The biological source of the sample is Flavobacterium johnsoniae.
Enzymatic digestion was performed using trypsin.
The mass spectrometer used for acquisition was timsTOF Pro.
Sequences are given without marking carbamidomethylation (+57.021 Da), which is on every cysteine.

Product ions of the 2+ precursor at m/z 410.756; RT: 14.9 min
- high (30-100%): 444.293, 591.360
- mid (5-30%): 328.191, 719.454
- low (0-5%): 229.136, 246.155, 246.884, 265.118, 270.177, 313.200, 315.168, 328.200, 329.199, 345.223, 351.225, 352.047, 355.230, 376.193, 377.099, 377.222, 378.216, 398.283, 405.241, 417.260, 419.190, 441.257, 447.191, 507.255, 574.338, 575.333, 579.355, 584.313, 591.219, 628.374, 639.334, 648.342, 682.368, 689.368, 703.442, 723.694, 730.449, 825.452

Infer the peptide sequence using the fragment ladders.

From precursor m/z 410.756 and charge 2+, the neutral mass comes to 819.497 Da.

y ions read from the C-terminal end; the starting point is water plus a proton (19.018):
y2 246.155: +227.137 = a gap, perhaps A + R, or L/I + N, or Q + V
y3 345.223: +99.068 = V
y4 444.293: +99.070 = V
y5 591.360: +147.067 = F
y6 719.454: +128.094 = K
MH+ exceeds the last y ion by 101.05, corresponding to T

Reading, N- to C-terminus: TKFVV<227.137> (unresolved stretches are given as masses).

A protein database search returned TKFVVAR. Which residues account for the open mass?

Gap 227.137 -> AR (227.138)
Peptide mass: 819.497 Da (calculated).

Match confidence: firm, 99%
Assignments: 591.36 -> y5, 444.29 -> y4, 719.45 -> y6, 345.22 -> y3, 246.16 -> y2, 328.20 -> y3-NH3, 574.34 -> y5-NH3, 628.37 -> b6-H2O